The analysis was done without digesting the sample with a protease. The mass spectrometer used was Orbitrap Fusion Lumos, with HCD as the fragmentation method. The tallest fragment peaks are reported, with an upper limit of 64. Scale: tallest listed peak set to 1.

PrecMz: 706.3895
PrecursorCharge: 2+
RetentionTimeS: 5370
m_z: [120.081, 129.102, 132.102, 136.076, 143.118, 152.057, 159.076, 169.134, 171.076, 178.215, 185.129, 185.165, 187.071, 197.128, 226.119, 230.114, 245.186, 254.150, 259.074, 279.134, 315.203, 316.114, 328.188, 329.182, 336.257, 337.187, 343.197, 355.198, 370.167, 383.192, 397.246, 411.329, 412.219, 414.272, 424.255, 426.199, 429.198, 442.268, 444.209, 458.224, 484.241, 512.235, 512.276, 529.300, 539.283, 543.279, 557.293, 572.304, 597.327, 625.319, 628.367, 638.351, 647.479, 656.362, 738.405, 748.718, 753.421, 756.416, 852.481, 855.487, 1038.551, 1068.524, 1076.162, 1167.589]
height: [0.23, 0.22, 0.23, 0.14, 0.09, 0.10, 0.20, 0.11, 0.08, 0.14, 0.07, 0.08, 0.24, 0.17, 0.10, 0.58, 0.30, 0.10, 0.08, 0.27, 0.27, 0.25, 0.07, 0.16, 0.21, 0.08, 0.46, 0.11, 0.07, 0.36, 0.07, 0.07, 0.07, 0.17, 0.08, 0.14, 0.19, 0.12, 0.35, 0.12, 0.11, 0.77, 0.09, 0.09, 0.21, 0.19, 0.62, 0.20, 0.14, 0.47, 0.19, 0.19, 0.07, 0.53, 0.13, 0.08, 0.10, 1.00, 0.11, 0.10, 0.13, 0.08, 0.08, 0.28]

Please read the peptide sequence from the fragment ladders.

Since the precursor at m/z 706.3895 has charge 2+, its neutral mass is 1410.764 Da.

Starting from water plus a proton (19.018), the y series reads from the C-terminus:
y1 132.102: +113.084 = L/I
y2 245.186: +113.084 = L/I
y? 756.416: +511.230 = unidentified residues
y? 855.487: +99.071 = V
Beyond the last y ion, up to the whole peptide (MH+): 556.28 = unidentified residues

b-ion series, N-terminus onward, starting at 1.007 (a proton):
b2 159.076: +158.069 = a mass that would fit A + S, or G + T
b3 230.114: +71.038 = A
b4 343.197: +113.083 = L/I
b5 442.268: +99.071 = V
b6 557.293: +115.025 = D
b7 656.362: +99.069 = V
b8 753.421: +97.059 = P
b9 852.481: +99.060 = V
b? 1038.551: +186.070 = a mass that would fit W, or A + D, or E + G
b? 1167.589: +129.038 = E
Subtract the last b ion from the whole peptide (MH+, less water): 226.17 = a mass that would fit L/I + L/I

What the steps support is <gap 158.069>ALVDVPV<gap 186.070>ELL; they leave the rest open. L stands for leucine or isoleucine, which have the same mass.

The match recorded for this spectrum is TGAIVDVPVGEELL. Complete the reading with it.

158.069 = TG (calculated 158.069)
186.070 = GE (calculated 186.064)
The whole peptide comes to 1410.761 Da, against 1410.764 measured.

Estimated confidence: 99%
Peak identities:
756.416: y7
512.235: int(PVGEE)
557.293: b6
230.114: b3
656.362: b7
625.319: int(PVGEEL)
343.197: b4
383.192: int(PVGE)
245.186: y2
1167.589: b12
315.203: a4
316.114: int(GEE)
187.071: int(GE)
132.102: y1
539.283: b6-H2O
159.076: b2
628.367: a7
429.198: int(GEEL)
638.351: b7-H2O
197.128: int(VP)
414.272: a5
1038.551: b11
738.405: y7-H2O
442.268: b5
852.481: b9
169.134: int(VP-CO)
753.421: b8
855.487: y8
254.150: int(PVG)
529.300: a6
424.255: b5-H2O
328.188: int(IVD)
185.129: int(AI)